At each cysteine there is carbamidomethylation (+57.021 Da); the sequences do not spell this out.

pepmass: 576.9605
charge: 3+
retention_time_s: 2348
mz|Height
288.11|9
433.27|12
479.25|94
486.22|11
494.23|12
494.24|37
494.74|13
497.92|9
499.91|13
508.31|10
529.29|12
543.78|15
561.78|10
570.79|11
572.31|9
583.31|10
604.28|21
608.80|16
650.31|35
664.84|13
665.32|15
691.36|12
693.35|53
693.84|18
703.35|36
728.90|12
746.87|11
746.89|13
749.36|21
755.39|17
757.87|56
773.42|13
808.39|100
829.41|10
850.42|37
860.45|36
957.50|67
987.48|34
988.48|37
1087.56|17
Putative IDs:
1. ITEGLEVHFVEHYR (firm, 99%)
Modified residues: none | Molecular formula: C79H117N21O23 | Calculated mass: 1727.8631 Da | Precursor error: -2.0 ppm | Bonds covered: 9 of 13 | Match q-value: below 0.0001 | Cleavage: one end was not made by the enzyme | Residues the ladder does not order: L5-E6, E11-R14
Fragment assignments:
494.24 y7 2+
543.78 y8 2+
604.28 y4
664.84 y10 2+
693.35 y11 2+
703.35 y5
749.36 y12-NH3 2+
757.87 y12 2+
808.39 y13 2+
850.42 y6
987.48 y7
988.48 y7 iso1

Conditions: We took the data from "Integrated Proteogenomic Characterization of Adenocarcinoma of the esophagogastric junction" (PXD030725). Species of origin: Homo sapiens. Recorded for this sample: material: esophagogastric junction tissue. The protease here was trypsin. MS instrument: autoflex.